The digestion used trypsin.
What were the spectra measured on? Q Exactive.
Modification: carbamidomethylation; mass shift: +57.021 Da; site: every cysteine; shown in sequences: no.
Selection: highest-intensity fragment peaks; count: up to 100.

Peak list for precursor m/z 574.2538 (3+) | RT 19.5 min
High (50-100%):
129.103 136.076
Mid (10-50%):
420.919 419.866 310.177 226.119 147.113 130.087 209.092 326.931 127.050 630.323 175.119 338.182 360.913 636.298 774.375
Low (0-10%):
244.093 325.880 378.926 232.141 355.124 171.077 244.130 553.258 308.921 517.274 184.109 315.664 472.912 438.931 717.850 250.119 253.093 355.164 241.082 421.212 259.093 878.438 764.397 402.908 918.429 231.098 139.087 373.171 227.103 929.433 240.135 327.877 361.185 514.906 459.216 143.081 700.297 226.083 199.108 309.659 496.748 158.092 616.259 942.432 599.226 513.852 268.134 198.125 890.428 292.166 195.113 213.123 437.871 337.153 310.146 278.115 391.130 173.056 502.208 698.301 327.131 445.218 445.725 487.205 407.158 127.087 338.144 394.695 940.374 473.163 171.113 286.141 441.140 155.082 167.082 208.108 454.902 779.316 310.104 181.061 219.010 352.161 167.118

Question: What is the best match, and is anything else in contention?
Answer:
1. DKEENYNKM[Oxidation]NEYK (high)

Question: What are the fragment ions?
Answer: 129.103 = y1-H2O, 130.087 = y1-NH3, 136.076 = Imm-Y, 147.113 = y1, 226.119 = b2-H2O, 227.103 = b2-NH3, 244.130 = b2, 268.134 = y4-H2O++, 292.166 = y2-H2O, 310.177 = y2, 355.164 = b3-H2O, 373.171 = b3, 391.130 = internal M[Oxidation]NE, 407.158 = internal ENY, 421.212 = y3-H2O, 502.208 = b4, 553.258 = y4, 599.226 = b5-NH3, 616.259 = b5, 636.298 = y5-CH4SO, 700.297 = y5, 764.397 = y6-CH4SO, 779.316 = b6, 878.438 = y7-CH4SO, 942.432 = y7

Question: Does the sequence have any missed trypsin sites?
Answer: The missed-cleavage count is 2, with no cut after K2 and K8.